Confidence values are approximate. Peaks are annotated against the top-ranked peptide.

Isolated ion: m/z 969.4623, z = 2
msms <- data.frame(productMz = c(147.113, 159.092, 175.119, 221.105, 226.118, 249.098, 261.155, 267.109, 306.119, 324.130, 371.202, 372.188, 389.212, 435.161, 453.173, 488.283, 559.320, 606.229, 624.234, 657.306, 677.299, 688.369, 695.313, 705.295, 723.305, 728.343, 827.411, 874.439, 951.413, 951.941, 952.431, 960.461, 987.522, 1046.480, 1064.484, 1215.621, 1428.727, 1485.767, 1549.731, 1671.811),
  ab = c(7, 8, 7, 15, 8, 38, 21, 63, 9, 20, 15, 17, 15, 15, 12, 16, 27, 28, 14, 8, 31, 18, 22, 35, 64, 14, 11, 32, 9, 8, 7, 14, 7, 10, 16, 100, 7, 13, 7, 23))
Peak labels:
  147.113 y1
  261.155 y2
  389.212 y3
  488.283 y4
  559.320 y5
  688.369 y6
  874.439 y7
  987.522 y8
  1215.621 y10
  1428.727 y13
  1485.767 y14
  1671.811 y16
  267.109 b2
  324.130 b3
  453.173 b4
  624.234 b7
  723.305 b8
  951.413 b10
  1064.484 b11
  1549.731 b15
  371.202 y3-H2O
  372.188 y3-NH3
  827.411 y16-H2O 2+
  249.098 b2-H2O
  306.119 b3-H2O
  435.161 b4-H2O
  606.229 b7-H2O
  705.295 b8-H2O
  1046.480 b11-H2O
  695.313 a8
  960.461 parent-H2O 2+
  657.306 internal-PMIWE
  728.343 internal-PMIWEA
  159.092 Imm-W
Putative peptide: EHGEGGGVPMIWEAVQNK [0.99]
Modifications: none
Theoretical neutral mass: 1936.9101 Da
Explained intensity: 91%
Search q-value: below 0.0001
From protein: Aspartate--tRNA(Asp/Asn) ligase (aspS, Q1D3C3)
Location: 312-329
Measured neutral mass: 1936.910 Da

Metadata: This one is from Myxococcus xanthus DK 1622. Recorded for this sample: strain: DK1622 derivative. Cleavage enzyme: trypsin. Note that the instrument was Q Exactive.